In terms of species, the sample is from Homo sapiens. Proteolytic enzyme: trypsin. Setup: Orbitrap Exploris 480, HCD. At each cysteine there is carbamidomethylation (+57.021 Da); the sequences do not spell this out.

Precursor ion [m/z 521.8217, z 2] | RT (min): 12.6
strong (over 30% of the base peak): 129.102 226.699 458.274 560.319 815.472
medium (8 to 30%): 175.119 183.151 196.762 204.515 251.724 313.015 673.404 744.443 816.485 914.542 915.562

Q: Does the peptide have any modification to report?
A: None.

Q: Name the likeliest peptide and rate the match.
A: KVAAISVAQR [0.99]

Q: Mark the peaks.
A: y1 at 175.12, y5 at 560.32, y6 at 673.40, y7 at 744.44, y8 at 815.47, y9 at 914.54

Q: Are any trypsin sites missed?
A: The missed-cleavage count is 1, with no cut after K1.